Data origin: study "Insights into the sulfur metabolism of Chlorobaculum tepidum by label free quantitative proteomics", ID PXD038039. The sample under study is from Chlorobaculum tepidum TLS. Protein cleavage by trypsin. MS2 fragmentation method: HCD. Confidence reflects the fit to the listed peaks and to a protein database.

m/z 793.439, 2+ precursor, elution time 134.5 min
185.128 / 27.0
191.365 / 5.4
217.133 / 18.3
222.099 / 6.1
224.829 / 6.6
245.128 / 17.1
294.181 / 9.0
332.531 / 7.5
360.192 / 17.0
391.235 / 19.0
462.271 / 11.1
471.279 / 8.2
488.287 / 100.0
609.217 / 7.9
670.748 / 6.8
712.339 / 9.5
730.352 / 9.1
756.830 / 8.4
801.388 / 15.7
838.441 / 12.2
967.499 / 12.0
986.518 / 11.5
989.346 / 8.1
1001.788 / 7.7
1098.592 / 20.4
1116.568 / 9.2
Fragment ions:
  185.13 b2
  217.13 internal-PF-CO
  245.13 internal-PF
  294.18 y2
  391.24 y3
  488.29 y4
  838.44 b9
  967.50 b10-H2O
  1098.59 b11
Candidate peptides:
#1 AIIATGSHSFIPPFK | 0.90
Modified residues: none
Calculated monoisotopic mass: 1584.8664 Da
Cleavages seen: 5 of 14
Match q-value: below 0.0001
Protein: Dihydrolipoamide dehydrogenase (lpd-2, Q8KB36)
Protein's organism: Chlorobaculum tepidum